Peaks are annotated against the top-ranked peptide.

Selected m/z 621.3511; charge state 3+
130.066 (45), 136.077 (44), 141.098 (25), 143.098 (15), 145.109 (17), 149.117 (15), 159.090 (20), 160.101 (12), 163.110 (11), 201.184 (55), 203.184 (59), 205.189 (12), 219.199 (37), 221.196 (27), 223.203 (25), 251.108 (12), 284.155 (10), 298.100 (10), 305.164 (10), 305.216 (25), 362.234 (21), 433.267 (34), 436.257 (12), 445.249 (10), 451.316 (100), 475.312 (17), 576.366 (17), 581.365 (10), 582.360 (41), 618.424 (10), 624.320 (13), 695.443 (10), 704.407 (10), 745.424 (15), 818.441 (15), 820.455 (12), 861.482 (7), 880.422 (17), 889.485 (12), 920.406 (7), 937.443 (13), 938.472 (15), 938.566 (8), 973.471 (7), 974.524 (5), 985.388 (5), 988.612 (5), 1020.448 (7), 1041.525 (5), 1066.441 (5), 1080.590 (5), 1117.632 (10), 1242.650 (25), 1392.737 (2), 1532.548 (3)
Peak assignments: 451.316 y1 +K[iTRAQ8plex] | 582.360 y2 +M | 745.424 y3 +Y | 362.234 b1 +[iTRAQ8plex]-G | 475.312 b2 +I | 576.366 b3 +T | 1117.632 b8 | 136.077 imm Y
Proposed peptide: [iTRAQ8plex]-GITQNALDYMK[iTRAQ8plex] - very strong
Mods: an iTRAQ 8-plex tag on the N-terminus and an iTRAQ 8-plex tag on K11; Elemental formula: C68[13C]14H136N20[15N]2O24S; Calculated mass: 1861.0229 Da; Error: +4.6 ppm; Matched intensity: 27%; Bond coverage: 6 of 10; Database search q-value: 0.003; Source protein: E3 ubiquitin-protein ligase UBR4 (UBR4, Q5T4S7); Protein's organism: Homo sapiens

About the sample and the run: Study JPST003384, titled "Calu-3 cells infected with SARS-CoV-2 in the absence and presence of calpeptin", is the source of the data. Material from Homo sapiens was analysed. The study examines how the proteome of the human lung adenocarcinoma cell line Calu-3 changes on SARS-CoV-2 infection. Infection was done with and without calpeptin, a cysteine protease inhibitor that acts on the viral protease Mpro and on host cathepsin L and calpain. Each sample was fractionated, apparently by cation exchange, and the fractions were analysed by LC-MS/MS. Cell lysate proteins digested and fractionated (apparently cation exchange, CEX fractions); 85 min LC gradient on a TripleTOF 5600. Conditions of this sample: strain: Calu-3; material: cells. The peptides come from proteins digested with trypsin. Note that the instrument was TripleTOF 5600.